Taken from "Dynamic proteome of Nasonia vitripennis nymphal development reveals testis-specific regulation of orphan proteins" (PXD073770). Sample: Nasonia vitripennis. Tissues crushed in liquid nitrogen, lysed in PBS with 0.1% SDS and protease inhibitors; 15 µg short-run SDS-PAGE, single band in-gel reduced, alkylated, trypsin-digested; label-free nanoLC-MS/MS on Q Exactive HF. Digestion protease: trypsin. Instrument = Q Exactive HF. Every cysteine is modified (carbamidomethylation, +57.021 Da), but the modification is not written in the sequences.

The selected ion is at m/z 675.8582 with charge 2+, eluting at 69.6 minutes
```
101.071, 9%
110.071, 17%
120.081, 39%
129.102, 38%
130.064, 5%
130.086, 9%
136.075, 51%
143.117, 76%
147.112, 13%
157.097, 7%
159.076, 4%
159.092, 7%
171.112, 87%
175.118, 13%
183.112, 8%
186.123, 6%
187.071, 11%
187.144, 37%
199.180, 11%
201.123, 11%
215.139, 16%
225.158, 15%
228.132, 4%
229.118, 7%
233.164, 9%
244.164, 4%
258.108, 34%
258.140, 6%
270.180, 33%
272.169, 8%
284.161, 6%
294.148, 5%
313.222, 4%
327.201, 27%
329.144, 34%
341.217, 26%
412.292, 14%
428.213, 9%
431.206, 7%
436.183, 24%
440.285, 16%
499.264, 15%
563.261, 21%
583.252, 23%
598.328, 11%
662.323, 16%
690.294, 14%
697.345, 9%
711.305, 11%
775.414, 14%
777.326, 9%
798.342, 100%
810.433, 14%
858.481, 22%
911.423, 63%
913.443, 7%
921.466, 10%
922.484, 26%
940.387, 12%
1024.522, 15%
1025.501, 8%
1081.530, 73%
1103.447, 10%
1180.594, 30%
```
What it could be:
* AVVGLISQFCEK, 0.99
Monoisotopic mass: 1349.7013 Da | Precursor error: +0.4 ppm | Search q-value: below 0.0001 | Species: Nasonia vitripennis | Observed mass: 1349.702 Da | Order not shown by the fragments: A1-V2, C10-E11
What each peak is: 798.342 is y_6, 171.112 is b_2, 143.117 is a_2, 1081.530 is y_9, 911.423 is y_7, 120.081 is immonium F, 129.102 is y_1-18, 270.180 is b_3, 1180.594 is y_10, 327.201 is b_4, 436.183 is y_3, 583.252 is y_4, 440.285 is b_5, 412.292 is a_5, 147.112 is y_1, 711.305 is y_5, 201.123 is IS internal, 130.086 is y_1-17, 101.071 is immonium Q, 183.112 is IS-18 internal, 157.097 is VG internal